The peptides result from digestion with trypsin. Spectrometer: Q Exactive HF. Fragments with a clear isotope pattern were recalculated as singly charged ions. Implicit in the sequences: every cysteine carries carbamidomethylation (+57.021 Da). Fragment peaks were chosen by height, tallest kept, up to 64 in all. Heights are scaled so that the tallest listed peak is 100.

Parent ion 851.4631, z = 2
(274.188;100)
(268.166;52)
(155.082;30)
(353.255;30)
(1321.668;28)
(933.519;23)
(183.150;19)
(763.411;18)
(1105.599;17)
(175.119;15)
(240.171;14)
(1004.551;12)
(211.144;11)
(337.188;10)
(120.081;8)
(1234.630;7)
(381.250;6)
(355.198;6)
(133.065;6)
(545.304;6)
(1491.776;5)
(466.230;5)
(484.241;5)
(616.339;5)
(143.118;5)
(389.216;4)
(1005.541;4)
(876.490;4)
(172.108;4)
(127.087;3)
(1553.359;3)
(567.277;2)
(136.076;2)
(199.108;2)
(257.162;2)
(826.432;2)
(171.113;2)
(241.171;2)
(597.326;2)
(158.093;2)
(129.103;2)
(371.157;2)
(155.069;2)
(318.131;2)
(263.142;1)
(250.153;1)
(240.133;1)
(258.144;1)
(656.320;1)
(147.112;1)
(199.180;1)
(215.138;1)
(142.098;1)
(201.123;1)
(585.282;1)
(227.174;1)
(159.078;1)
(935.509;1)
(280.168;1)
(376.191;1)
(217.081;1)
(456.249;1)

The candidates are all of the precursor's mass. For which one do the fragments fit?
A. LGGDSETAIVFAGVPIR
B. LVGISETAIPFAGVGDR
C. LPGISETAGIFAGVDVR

It is C, LPGISETAGIFAGVDVR. Series b and y, matched ions: 2 for A, 1 for B and 18 for C.

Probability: 99%
Peaks accounted for:
y1+	175.119
y2+	274.188
y3+	389.216
y5+	545.304
y6+	616.339
y7+	763.411
y8+	876.490
y9+	933.519
y10+	1004.551
y11+	1105.599
y12+	1234.630
y13+	1321.668
y15+	1491.776
b2+	211.144
b3+	268.166
b4+	381.250
b6+	597.326
b9+	826.432
y1-NH3+	158.093
y2-NH3+	257.162
b3-H2O+	250.153
a2+	183.150
a3+	240.171
a4+	353.255
internal PG-CO	127.087
internal GI-CO	143.118
internal PG	155.082
internal GI	171.113
internal IS	201.123
internal SE	217.081
internal GIS-H2O	240.133
internal GIS	258.144
internal SET	318.131
internal PGIS	355.198
internal PGISE	484.241
Imm-F	120.081